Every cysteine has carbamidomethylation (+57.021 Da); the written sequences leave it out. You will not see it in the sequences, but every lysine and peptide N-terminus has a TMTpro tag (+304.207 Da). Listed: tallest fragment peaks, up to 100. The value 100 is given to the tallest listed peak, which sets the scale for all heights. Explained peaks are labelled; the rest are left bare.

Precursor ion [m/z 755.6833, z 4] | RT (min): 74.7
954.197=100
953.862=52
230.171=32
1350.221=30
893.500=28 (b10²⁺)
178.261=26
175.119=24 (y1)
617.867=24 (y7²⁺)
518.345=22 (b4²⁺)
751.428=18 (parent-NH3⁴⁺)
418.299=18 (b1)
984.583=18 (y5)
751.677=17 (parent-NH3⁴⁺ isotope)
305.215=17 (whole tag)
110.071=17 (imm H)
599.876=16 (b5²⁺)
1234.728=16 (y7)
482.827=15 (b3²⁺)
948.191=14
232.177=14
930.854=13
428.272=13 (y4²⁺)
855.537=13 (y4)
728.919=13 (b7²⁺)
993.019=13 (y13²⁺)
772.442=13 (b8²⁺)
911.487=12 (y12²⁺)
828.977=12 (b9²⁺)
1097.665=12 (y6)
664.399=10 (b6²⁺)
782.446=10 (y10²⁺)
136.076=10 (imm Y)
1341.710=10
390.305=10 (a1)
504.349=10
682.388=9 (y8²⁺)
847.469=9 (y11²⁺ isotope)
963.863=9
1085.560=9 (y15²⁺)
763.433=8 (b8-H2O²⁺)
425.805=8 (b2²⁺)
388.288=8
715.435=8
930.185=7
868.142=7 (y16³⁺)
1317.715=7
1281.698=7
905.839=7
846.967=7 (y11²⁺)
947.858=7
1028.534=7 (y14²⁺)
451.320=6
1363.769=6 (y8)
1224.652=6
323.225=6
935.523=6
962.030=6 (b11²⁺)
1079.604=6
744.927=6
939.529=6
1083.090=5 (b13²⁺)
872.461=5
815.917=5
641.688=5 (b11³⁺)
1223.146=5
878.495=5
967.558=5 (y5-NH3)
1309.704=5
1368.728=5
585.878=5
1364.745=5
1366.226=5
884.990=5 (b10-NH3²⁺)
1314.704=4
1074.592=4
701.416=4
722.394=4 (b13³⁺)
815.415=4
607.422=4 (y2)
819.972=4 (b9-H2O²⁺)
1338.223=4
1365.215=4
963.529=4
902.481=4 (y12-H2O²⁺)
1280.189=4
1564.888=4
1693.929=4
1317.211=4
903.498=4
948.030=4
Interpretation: LKNAYEESLEHLETFKR
Confidence in the match: firm, 99%
Modified residues: only the fixed ones
Formula: C118[13C]21H222N28[15N]6O39
Error: +2.7 ppm
Matched intensity: 50%
Backbone bonds with an ion: 15 of 16
Neutral mass: 3018.704 Da
Order not fixed by the main ion series: T14-F15

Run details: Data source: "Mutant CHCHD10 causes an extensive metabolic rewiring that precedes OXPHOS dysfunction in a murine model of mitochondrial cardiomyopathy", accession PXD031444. Source organism: Mus musculus. Recorded for this sample: material: heart. The peptides come from proteins digested with trypsin. The mass spectrometer used was Orbitrap Fusion Lumos, with HCD as the fragmentation method.